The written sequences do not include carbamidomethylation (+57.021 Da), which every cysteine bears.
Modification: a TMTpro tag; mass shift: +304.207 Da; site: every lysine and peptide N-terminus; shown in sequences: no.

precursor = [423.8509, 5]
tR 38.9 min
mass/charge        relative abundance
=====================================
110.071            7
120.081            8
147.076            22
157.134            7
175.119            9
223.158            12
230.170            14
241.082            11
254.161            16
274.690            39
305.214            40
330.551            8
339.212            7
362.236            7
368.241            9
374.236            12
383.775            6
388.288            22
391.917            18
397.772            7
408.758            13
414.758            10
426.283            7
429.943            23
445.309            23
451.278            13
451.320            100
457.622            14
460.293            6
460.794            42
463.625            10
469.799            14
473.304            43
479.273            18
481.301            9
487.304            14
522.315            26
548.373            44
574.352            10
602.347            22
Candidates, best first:
#1 GKGS(+79.97)PRPQAPK	0.99
Mods: phosphorylation on S4
Molecular formula: C72[13C]21H159N20[15N]6O26P
Monoisotopic mass: 2114.2183 Da
Backbone bonds with an ion: 6 of 10
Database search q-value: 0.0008
Taxon: Homo sapiens
Order not shown by the fragments: S4-P7, Q8-A9
Assigned peaks: y1 = 451.32, y2 = 548.37, y2^2+ = 274.69, y4^2+ = 374.24, b1 = 362.24, b2^2+ = 397.77, b3^2+ = 426.28, b4-H3PO4^2+ = 460.79, int(PRPQ) = 479.27, cleaved tag = 305.21

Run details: Organism of origin: Homo sapiens. Conditions of this sample: material: cortical organoids. Enzyme used for proteolysis: trypsin. Acquisition: HCD on Orbitrap Fusion Lumos.